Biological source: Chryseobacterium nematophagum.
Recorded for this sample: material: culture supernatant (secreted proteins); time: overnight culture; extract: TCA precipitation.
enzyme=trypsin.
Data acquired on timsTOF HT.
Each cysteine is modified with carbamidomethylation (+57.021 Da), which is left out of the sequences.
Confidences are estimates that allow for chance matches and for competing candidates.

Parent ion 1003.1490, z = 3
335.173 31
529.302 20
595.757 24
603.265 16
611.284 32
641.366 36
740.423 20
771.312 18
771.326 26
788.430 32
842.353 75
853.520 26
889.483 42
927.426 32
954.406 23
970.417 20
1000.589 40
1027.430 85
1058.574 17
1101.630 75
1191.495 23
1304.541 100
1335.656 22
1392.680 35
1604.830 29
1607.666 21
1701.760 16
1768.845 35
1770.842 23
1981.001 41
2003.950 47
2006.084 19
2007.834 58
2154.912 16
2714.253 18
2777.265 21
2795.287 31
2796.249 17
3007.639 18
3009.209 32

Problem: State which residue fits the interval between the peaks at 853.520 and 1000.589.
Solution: A difference of 147.069 is observed; it matches phenylalanine (F), residue mass 147.068.

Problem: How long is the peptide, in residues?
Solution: Length: 27 residues.

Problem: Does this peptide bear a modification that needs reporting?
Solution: Yes, record oxidation on M14.

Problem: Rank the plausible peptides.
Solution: LVPYGPLLFTPAMM[+15.9949]GVNYGQACFEGMK
Probability correct: 95%
Competing matches: none close

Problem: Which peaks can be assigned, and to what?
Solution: 1304.541 = y11, 1027.430 = y9, 842.353 = y7, 1101.630 = b10, 2007.834 = y18, 1981.001 = b18, 1000.589 = b9, 641.366 = PYGPLL internal, 611.284 = y5, 335.173 = y3, 2795.287 = y25, 1604.830 = b15, 853.520 = b8, 595.757 = y10++, 2777.265 = y25-H2O, 1607.666 = y14, 970.417 = y8, 740.423 = b7, 771.312 = y6, 2154.912 = y19, 603.265 = PAMM[+15.9949]GV internal

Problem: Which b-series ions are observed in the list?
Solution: b7, b8, b9, b10, b15 and b18.

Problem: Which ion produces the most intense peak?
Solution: At m/z 1304.541 the ion is y11, which denotes the last 11 residues (NYGQACFEGMK), charge 1+.

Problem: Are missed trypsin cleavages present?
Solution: No.

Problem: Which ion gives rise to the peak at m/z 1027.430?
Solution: m/z: 1027.430 | Ion: y9 | Description: the last 9 residues (GQACFEGMK), charge 1+